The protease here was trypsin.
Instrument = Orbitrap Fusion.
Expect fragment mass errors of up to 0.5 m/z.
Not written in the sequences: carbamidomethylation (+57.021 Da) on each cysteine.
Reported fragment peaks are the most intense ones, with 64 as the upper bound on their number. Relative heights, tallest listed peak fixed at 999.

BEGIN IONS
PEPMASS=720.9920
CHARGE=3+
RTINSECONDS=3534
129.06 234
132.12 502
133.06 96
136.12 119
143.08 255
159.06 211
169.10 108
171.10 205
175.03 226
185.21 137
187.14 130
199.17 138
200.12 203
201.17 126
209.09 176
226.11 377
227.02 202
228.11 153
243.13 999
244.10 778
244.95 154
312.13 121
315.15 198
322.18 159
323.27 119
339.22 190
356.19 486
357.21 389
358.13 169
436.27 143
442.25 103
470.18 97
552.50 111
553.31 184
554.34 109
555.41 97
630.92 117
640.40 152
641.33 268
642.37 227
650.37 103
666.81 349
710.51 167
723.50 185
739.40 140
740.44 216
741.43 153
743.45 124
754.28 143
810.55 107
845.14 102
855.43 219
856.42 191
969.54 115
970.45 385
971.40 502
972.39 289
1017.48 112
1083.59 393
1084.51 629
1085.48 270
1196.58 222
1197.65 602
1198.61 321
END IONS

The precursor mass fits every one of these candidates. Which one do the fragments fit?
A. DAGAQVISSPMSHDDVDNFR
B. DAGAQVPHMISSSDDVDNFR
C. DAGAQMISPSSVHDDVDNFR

A

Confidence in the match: high
Assigned peaks: {"159.06": "a(2)", "169.10": "b(2)-H2O", "175.03": "y(1)", "187.14": "b(2)", "226.11": "b(3)-H2O", "315.15": "b(4)", "322.18": "y(2)", "436.27": "y(3)", "641.33": "b(13)^2", "650.37": "y(5)", "666.81": "y(11)^2", "710.51": "y(12)^2", "754.28": "y(13)^2", "810.55": "y(14)^2", "1017.48": "y(8)"}